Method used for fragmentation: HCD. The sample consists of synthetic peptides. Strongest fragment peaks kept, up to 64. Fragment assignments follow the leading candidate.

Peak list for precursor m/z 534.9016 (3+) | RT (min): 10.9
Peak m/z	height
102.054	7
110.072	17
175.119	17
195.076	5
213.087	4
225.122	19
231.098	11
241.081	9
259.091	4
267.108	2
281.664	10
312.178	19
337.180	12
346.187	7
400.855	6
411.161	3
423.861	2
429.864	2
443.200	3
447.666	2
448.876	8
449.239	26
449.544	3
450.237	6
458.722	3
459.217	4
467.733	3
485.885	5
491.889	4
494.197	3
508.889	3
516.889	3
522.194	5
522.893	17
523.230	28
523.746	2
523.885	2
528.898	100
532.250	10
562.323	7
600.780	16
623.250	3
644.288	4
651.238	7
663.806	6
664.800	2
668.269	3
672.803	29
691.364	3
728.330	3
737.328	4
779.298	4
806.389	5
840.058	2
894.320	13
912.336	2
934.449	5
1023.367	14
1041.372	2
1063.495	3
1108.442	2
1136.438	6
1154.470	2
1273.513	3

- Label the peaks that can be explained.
  175.119 -> y1 +R; 312.178 -> y2 +H; 449.239 -> y3 +H; 225.122 -> y3^2+; 562.323 -> y4 +L; 281.664 -> y4^2+; 691.364 -> y5 +E; 346.187 -> y5^2+; 806.389 -> y6 +D; 934.449 -> y7 +Q; 467.733 -> y7^2+; 1063.495 -> y8 +E; 532.250 -> y8^2+; 600.780 -> y9^2+ +H; 644.288 -> y10^2+ +S; 429.864 -> y10^3+; 672.803 -> y11^2+ +G; 448.876 -> y11^3+; 737.328 -> y12^2+ +E; 491.889 -> y12^3+; 259.091 -> b2 +EE; 912.336 -> b8; 1041.372 -> b9 +E; 1154.470 -> b10 +L; 337.180 -> y5-H2O^2+; 458.722 -> y7-H2O^2+; 459.217 -> y7-NH3^2+; 523.746 -> y8-NH3^2+; 663.806 -> y11-H2O^2+; 728.330 -> y12-H2O^2+; 241.081 -> b2-H2O; 522.194 -> b5-H2O; 651.238 -> b6-H2O; 779.298 -> b7-H2O; 894.320 -> b8-H2O; 447.666 -> b8-H2O^2+; 1023.367 -> b9-H2O; 1136.438 -> b10-H2O; 1273.513 -> b11-H2O; 102.054 -> a1; 231.098 -> a2; 528.898 -> precursor-H2O^3+; 267.108 -> HE internal; 411.161 -> EGSH internal; 110.072 -> H immonium

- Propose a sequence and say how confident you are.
  EEGSHEQDELHHR (99%)